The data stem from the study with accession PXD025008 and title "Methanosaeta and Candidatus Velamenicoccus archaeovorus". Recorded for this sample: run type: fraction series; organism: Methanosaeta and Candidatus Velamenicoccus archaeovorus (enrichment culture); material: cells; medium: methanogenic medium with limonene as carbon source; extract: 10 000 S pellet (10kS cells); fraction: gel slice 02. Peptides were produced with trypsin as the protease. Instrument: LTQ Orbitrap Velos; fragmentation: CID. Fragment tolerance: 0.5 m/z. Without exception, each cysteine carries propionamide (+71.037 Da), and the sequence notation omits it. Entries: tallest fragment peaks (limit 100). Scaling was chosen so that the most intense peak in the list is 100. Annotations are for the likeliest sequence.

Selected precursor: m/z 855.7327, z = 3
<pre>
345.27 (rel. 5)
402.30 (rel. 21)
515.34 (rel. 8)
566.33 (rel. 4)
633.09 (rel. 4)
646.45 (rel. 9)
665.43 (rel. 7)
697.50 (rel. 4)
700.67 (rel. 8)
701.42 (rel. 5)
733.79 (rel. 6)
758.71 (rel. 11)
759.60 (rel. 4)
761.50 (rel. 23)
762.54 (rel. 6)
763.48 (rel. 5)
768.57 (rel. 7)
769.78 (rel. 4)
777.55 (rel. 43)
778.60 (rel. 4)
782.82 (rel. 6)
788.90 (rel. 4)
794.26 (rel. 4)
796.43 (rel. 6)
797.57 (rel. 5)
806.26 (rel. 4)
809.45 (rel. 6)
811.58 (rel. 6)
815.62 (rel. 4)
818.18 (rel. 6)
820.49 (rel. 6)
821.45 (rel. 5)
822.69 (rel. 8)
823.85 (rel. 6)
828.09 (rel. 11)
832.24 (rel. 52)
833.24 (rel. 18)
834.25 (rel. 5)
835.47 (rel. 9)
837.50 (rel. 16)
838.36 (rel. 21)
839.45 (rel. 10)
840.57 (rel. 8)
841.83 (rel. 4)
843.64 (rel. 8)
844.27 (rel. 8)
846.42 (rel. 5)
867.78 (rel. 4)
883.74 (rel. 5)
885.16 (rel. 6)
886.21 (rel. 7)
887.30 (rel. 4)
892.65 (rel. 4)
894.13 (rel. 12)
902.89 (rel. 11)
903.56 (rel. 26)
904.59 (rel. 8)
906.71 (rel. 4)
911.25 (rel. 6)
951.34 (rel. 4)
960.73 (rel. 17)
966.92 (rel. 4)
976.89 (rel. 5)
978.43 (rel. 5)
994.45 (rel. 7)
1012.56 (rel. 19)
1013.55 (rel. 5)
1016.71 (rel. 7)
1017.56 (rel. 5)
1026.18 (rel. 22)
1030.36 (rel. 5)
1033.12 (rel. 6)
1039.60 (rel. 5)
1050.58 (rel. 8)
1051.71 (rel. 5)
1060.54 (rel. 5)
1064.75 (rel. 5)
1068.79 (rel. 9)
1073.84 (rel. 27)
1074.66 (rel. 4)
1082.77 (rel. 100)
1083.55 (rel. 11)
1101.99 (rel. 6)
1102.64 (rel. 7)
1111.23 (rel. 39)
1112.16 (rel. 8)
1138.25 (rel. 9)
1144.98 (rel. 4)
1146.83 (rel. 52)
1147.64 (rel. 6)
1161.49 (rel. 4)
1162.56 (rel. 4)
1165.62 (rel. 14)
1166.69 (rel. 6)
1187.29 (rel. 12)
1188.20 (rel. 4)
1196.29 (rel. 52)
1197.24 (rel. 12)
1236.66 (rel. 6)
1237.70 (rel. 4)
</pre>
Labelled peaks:
| m/z | ion |
|---|---|
| 345.27 | y3 |
| 402.30 | y4 |
| 515.34 | y5 |
| 566.33 | b5 |
| 646.45 | y6 |
| 665.43 | b12^2+ |
| 700.67 | y13^2+ or b13^2+ |
| 758.71 | b14^2+ |
| 761.50 | y7 |
| 762.54 | y7 iso1 |
| 777.55 | y15^2+ |
| 796.43 | b7 |
| 828.09 | y16^2+ |
| 832.24 | b15^2+ |
| 894.13 | b17-18^2+ |
| 902.89 | b17^2+ |
| 903.56 | y9 |
| 904.59 | y9 iso1 |
| 960.73 | b18^2+ |
| 1012.56 | b9 |
| 1013.55 | b9 iso1 |
| 1026.18 | b19^2+ |
| 1050.58 | y10 |
| 1051.71 | y10 iso1 |
| 1082.77 | b20^2+ |
| 1111.23 | b21^2+ |
| 1146.83 | b22^2+ |
| 1165.62 | y11 |
| 1187.29 | b23-18^2+ |
| 1196.29 | b23^2+ |
| 1236.66 | y12 |
| 1237.70 | y12 iso1 |
Shortlist: {"NHSVQMVDTPGYADFAADMLGAVR": "confident, 99%"}
Modified residues: none | Elemental formula: C110H169N31O36S2 | Monoisotopic mass: 2564.1788 Da | Bonds covered: 15 of 23 | Residues the ladder does not order: N1-Q5, M6-V7, P10-Y12